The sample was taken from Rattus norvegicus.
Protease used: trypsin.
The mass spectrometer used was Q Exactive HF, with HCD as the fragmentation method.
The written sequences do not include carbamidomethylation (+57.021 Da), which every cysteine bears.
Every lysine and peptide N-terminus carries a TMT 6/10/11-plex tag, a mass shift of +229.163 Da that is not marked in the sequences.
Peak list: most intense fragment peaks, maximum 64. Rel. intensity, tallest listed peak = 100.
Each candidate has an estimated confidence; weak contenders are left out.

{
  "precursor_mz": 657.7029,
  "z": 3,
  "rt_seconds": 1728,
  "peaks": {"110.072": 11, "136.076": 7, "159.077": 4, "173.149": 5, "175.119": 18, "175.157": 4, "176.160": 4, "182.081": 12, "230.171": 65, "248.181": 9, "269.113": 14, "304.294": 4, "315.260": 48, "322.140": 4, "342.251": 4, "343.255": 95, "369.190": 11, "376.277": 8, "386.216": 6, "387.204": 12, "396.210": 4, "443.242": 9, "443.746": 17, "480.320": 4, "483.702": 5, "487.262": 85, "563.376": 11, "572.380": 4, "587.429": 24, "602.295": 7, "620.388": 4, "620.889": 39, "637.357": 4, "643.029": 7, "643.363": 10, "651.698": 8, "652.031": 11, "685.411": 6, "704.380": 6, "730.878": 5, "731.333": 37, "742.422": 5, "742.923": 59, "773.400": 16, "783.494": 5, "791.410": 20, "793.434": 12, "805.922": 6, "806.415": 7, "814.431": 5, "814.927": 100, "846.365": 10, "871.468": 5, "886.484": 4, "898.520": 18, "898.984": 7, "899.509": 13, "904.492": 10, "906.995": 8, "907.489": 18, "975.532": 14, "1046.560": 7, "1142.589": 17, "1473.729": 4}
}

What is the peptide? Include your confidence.
IPAGSLKN(+0.98)EDTPNR
Match confidence: almost certain
Other candidates: nothing close

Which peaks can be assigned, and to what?
175.119 (y1), 386.216 (y3), 487.262 (y4), 602.295 (y5), 731.333 (y6), 846.365 (y7), 730.878 (y11(2+)), 814.927 (y13(2+)), 343.255 (b1), 563.376 (b7(2+)), 620.889 (b8(2+)), 685.411 (b9(2+)), 742.923 (b10(2+)), 369.190 (y3-NH3), 805.922 (y13-H2O(2+)), 806.415 (y13-NH3(2+)), 315.260 (a1), 651.698 (parent-H2O(3+)), 652.031 (parent-NH3(3+)), 783.494 (internal-PAGSLK), 230.171 (intact tag)